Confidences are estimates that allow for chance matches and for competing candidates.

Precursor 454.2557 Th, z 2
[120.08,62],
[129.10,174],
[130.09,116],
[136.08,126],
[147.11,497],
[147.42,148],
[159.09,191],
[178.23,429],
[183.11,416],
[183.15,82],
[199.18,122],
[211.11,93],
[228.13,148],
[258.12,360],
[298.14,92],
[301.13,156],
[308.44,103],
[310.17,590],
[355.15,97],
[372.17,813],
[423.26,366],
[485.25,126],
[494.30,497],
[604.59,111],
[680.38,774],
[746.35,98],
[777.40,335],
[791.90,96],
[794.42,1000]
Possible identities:
  INWAIYK: almost certain, 99%
Modifications: none
Elemental formula: C45H66N10O10
Theoretical neutral mass: 906.4963 Da
Precursor error: +0.6 ppm
Share of listed intensity explained: 73%
Organism: Trichoplusia ni
Measured neutral mass: 906.497 Da
Labelled peaks:
[120.08,62] none,
[129.10,174] y1-H2O,
[130.09,116] y1-NH3,
[136.08,126] immonium Y,
[147.11,497] y1,
[147.42,148] none,
[159.09,191] immonium W,
[178.23,429] none,
[183.11,416] none,
[183.15,82] none,
[199.18,122] none,
[211.11,93] b2-NH3,
[228.13,148] b2,
[258.12,360] WA internal,
[298.14,92] none,
[301.13,156] NW internal,
[308.44,103] none,
[310.17,590] y2,
[355.15,97] none,
[372.17,813] NWA internal,
[423.26,366] y3,
[485.25,126] b4,
[494.30,497] y4,
[604.59,111] none,
[680.38,774] y5,
[746.35,98] none,
[777.40,335] none,
[791.90,96] none,
[794.42,1000] y6

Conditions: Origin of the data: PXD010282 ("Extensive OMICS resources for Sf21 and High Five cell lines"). The study covers Spodoptera frugiperda and Trichoplusia ni. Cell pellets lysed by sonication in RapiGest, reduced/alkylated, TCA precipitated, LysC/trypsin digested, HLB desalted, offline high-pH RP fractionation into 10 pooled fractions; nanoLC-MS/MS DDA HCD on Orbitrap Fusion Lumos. Recorded for this sample: strain: High Five; material: cells; extract: tryptic peptides, high pH reversed-phase prefractionated; method: MaxQuant Andromeda peak list, HCD FTMS. Digestion protease: trypsin. Processing: isotope clusters collapsed and converted to charge 1; other peaks left as measured.